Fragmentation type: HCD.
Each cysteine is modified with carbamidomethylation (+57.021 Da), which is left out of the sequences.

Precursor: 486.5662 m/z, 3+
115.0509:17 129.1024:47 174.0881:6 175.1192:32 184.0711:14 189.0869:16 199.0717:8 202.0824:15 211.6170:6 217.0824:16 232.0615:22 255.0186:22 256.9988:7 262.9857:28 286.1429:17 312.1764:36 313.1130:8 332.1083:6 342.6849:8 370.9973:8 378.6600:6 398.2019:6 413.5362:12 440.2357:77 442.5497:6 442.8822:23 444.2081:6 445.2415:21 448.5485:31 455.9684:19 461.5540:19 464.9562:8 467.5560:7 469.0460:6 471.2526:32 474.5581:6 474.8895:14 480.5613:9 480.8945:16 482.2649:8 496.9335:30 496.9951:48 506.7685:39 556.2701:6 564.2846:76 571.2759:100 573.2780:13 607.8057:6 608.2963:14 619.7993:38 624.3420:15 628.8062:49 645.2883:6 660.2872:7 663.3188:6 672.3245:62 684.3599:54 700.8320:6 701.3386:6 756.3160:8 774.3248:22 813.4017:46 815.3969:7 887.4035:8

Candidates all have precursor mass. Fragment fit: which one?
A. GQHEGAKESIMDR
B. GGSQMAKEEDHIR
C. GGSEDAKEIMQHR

Select C (GGSEDAKEIMQHR).

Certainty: 99%
Explained peaks: 175.1192: y1 +R; 312.1764: y2 +H; 440.2357: y3 +Q; 571.2759: y4 +M; 286.1429: y4++; 684.3599: y5 +I; 342.6849: y5++; 813.4017: y6 +E; 471.2526: y7++ +K; 506.7685: y8++ +A; 564.2846: y9++ +D; 628.8062: y10++ +E; 672.3245: y11++ +S; 448.5485: y11+++; 700.8320: y12++ +G; 467.5560: y12+++; 115.0509: b2 +GG; 202.0824: b3 +S; 645.2883: b7; 774.3248: b8 +E; 887.4035: b9 +I; 444.2081: b9++; 398.2019: y6-H2O++; 619.7993: y10-H2O++; 663.3188: y11-H2O++; 184.0711: b3-H2O; 313.1130: b4-H2O; 756.3160: b8-H2O; 378.6600: b8-H2O++; 174.0881: a3; 480.5613: precursor-H2O+++; 480.8945: precursor-NH3+++; 189.0869: internal SE-CO; 199.0717: internal SE-H2O; 217.0824: internal SE; 332.1083: internal SED; 701.3386: y12++ M+1